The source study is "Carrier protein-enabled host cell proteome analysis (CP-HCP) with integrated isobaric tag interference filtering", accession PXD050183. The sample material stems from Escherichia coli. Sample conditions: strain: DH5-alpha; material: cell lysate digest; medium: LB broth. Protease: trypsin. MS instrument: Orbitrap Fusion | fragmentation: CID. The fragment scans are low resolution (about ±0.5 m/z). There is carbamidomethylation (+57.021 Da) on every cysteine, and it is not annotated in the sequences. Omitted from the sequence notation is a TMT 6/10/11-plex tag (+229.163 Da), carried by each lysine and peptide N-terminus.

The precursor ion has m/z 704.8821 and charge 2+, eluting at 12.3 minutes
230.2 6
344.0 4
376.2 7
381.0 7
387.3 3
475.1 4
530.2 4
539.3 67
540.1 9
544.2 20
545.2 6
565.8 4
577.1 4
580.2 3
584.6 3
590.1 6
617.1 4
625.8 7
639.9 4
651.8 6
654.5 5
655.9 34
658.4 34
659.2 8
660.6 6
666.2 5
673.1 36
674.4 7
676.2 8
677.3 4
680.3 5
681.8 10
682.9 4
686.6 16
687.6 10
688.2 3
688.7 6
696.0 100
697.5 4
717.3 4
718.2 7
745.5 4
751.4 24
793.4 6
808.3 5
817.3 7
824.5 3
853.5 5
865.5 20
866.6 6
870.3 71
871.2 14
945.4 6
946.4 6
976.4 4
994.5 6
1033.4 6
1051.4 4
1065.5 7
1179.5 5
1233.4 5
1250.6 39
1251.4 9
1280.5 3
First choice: NAENPDYK
Confidence in the match: almost certain, 99%
PTMs: only the fixed ones | Chemical formula: C56[13C]8H99N13[15N]2O20 | Mass error: +6.9 ppm | Intensity explained: 55% | Cleavages seen: 7 of 7 | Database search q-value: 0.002 | From protein: sn-glycerol-3-phosphate-binding periplasmic protein UgpB (ugpB, P0AG81) | Organism: Escherichia coli | Precursor neutral mass: 1407.750 Da | Specificity: one end was not made by the enzyme | Stretches of unproven order: none
Peak labels:
696.0: prec-H2O^2
870.3: b(6)
539.3: y(2)
658.4: b(4)
751.4: y(4)
865.5: y(5)
544.2: b(3)
871.2: b(6) 13C
540.1: y(2) 13C
659.2: b(4) 13C
1065.5: y(7)
376.2: y(1)
994.5: y(6)
866.6: y(5) 13C
1033.4: b(7)
545.2: b(3) 13C
654.5: y(3)
344.0: b(1)
976.4: y(6)-H2O
387.3: a(2)